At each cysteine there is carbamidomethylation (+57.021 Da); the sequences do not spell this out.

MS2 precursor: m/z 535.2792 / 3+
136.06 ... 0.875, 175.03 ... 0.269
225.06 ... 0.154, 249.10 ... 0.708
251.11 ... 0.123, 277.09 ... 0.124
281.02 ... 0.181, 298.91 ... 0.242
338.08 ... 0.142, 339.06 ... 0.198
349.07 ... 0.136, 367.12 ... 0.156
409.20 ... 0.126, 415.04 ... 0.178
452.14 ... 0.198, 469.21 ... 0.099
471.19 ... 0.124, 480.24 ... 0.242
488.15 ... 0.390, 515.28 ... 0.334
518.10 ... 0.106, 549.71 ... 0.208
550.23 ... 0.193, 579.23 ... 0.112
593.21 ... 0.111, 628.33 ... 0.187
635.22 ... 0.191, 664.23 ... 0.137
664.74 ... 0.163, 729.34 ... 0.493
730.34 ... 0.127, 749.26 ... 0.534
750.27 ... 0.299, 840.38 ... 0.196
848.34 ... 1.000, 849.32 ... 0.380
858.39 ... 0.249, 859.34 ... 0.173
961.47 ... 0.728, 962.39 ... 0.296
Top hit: YIAASHLVNFPSER, probability 0.99
Modified residues: none; Formula: C73H110N20O21; Calculated mass: 1602.8154 Da; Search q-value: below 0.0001; Protein: PBS lyase HEAT-like repeat (Tery_0990, Q117F4); Order not fixed by the main ion series: Y1-I2, P11-E13
Assignments:
136.06 ... 0.875 = imm. Y, 175.03 ... 0.269 = y1
225.06 ... 0.154 = n/a, 249.10 ... 0.708 = a2
251.11 ... 0.123 = n/a, 277.09 ... 0.124 = b2
281.02 ... 0.181 = n/a, 298.91 ... 0.242 = n/a
338.08 ... 0.142 = n/a, 339.06 ... 0.198 = n/a
349.07 ... 0.136 = n/a, 367.12 ... 0.156 = y9+++
409.20 ... 0.126 = n/a, 415.04 ... 0.178 = n/a
452.14 ... 0.198 = n/a, 469.21 ... 0.099 = n/a
471.19 ... 0.124 = n/a, 480.24 ... 0.242 = n/a
488.15 ... 0.390 = y4, 515.28 ... 0.334 = n/a
518.10 ... 0.106 = n/a, 549.71 ... 0.208 = y9++ or b10-H2O++
550.23 ... 0.193 = n/a, 579.23 ... 0.112 = n/a
593.21 ... 0.111 = y10++, 628.33 ... 0.187 = n/a
635.22 ... 0.191 = y5, 664.23 ... 0.137 = n/a
664.74 ... 0.163 = y12++, 729.34 ... 0.493 = n/a
730.34 ... 0.127 = n/a, 749.26 ... 0.534 = y6
750.27 ... 0.299 = y6 13C, 840.38 ... 0.196 = n/a
848.34 ... 1.000 = y7, 849.32 ... 0.380 = y7 13C
858.39 ... 0.249 = n/a, 859.34 ... 0.173 = n/a
961.47 ... 0.728 = y8, 962.39 ... 0.296 = y8 13C

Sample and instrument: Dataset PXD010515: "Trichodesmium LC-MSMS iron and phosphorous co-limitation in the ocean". The sample derives from Trichodesmium erythraeum IMS101. The sample: strain: IMS101. The peptides come from proteins digested with trypsin. Which instrument? Orbitrap Fusion. Low-resolution MS/MS; allow 0.5 m/z on fragment masses.